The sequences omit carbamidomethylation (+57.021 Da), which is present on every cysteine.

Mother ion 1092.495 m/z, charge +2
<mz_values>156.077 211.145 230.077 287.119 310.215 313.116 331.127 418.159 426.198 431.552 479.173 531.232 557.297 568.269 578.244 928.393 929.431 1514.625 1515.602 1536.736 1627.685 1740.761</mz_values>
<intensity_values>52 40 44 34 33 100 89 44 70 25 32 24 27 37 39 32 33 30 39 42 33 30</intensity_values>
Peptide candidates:
1) DNTLLLNENNDYFSIMMH (confidence 99%)
Molecular formula: C94H142N24O32S2; Calculated mass: 2182.9663 Da; Share of listed intensity explained: 66%; Cleavages seen: 10 of 17; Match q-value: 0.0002; Neutral mass: 2182.975 Da; Order not shown by the fragments: D1-N2, N7-D11, Y12-S14
Identified fragments: y1 (156.077); b2 (230.077); y2 (287.119); b3-H2O (313.116); b3 (331.127); y3 (418.159); b4-H2O (426.198); y4 (531.232); b5 (557.297); y7 (928.393); y12 (1514.625); y13 (1627.685); y14 (1740.761)

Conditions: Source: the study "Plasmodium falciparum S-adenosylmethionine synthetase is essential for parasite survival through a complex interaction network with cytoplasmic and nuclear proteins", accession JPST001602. Sample details: organism: Plasmodium falciparum; strain: NF54; extract: streptavidin pull-down of biotinylated proteins; method: nanoLC-MS/MS Orbitrap Exploris 480 DDA positive mode. Cleaved with trypsin. For these spectra the fragmentation method was HCD.